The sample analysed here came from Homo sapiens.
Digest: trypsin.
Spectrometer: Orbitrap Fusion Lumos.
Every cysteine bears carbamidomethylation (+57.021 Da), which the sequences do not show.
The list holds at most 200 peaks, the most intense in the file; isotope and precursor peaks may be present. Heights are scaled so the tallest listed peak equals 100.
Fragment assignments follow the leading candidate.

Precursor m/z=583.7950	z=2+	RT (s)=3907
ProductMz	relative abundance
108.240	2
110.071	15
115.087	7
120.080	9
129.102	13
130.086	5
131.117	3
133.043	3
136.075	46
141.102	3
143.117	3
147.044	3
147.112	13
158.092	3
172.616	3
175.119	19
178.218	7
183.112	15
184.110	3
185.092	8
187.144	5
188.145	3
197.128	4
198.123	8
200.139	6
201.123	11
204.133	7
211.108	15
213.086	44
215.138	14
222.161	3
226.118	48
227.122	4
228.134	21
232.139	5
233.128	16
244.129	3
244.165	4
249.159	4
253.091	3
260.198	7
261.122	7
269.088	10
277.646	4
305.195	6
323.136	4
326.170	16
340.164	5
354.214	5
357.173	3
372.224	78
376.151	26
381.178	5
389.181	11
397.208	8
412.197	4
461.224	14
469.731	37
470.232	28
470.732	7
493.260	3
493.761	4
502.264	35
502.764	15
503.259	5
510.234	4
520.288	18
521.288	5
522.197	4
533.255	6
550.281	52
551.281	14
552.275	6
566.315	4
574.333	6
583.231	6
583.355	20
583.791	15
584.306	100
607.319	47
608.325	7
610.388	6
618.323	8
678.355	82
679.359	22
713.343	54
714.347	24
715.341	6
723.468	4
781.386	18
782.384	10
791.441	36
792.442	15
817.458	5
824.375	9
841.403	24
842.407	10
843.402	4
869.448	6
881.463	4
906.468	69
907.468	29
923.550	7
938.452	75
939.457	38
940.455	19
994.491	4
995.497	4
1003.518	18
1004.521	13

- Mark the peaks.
  - imm. F, 120.08
- imm. Y, 136.08
- y1-NH3, 158.09
- y1, 175.12
- a2, 233.13
- b2, 261.12
- internal-PDI, 326.17
- b3, 376.15
- internal-PDIA, 397.21
- y9-H2O(2+), 493.26
- y9(2+), 502.26
- y9(2+) iso1, 502.76
- y4-NH3, 503.26
- y4, 520.29
- y4 iso1, 521.29
- parent(2+), 583.79
- y5, 607.32
- y5 iso1, 608.33
- y6, 678.36
- y6 iso1, 679.36
- y7, 791.44
- y7 iso1, 792.44
- y8, 906.47
- y8 iso1, 907.47
- y9, 1003.52
- y9 iso1, 1004.52

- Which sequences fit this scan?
  YPDIASPTFR, confident, 99%

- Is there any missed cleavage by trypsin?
  No, none.